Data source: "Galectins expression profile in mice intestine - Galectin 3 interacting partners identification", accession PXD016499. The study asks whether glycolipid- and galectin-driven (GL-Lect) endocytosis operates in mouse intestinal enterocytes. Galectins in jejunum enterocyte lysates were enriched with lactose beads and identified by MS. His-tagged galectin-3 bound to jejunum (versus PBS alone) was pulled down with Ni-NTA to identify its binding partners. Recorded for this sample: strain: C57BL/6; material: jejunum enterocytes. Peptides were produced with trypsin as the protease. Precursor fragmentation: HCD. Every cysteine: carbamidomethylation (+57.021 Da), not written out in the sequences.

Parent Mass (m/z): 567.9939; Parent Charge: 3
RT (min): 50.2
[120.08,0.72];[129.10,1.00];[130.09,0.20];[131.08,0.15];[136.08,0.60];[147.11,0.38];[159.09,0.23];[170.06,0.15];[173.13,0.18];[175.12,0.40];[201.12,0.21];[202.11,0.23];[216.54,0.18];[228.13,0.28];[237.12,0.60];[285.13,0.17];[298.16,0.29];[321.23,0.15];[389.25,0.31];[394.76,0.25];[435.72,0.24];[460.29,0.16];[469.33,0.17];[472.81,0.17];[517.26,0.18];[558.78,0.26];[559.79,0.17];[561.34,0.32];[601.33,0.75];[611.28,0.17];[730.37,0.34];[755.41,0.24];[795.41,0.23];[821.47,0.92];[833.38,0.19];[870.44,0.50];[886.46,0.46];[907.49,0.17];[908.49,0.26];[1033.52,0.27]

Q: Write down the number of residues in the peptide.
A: Length: 15 residues.

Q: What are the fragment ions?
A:
120.08 imm(F)
175.12 y1
389.25 y3
469.33 b4
601.33 y5
730.37 y6
886.46 y8
1033.52 y9

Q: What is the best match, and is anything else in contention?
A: RALKTVFGVEPDLTR (prob. 99%)

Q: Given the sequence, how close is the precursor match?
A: Calc. m/z 567.9931, error +1.5 ppm.

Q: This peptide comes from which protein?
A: Cytosolic non-specific dipeptidase (Cndp2, Q9D1A2), residues 399 to 413.

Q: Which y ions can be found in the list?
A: y1, y3, y5, y6, y8 and y9.